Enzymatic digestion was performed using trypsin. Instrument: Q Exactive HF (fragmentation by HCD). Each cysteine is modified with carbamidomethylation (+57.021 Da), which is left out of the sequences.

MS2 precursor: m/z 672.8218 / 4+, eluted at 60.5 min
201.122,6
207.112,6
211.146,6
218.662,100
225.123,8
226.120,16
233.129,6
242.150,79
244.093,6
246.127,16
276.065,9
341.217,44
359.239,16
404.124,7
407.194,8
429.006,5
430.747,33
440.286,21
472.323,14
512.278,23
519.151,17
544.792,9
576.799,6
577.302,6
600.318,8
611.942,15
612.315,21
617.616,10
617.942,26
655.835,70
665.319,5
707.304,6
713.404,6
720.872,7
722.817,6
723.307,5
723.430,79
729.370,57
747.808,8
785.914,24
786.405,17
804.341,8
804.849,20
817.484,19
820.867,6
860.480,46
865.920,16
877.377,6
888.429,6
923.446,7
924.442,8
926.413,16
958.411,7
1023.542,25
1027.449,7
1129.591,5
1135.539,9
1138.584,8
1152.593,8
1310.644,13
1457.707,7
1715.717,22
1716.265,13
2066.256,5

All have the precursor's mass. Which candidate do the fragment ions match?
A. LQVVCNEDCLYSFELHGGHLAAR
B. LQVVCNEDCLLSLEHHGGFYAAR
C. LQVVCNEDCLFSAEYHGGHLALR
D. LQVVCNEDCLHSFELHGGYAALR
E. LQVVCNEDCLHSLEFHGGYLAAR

Best fit: C

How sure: very high, 99%
Labelled peaks:
ion	m/z
b2-NH3	225.123
b2	242.150
int. NE	244.093
int. DC	276.065
b3	341.217
y3	359.239
int. CNE	404.124
y8^2+	430.747
b4	440.286
y4	472.323
y9^2+	512.278
int. CNED	519.151
y10^2+	576.799
y10^2+ 13C	577.302
b5	600.318
y11^2+	612.315
y12^2+	655.835
y7	723.430
y13^2+	729.370
y14^2+	785.914
y8	860.480
y15^2+	865.920
y16^2+	923.446
b8	958.411
y9	1023.542
y10	1152.593
y12	1310.644
y13	1457.707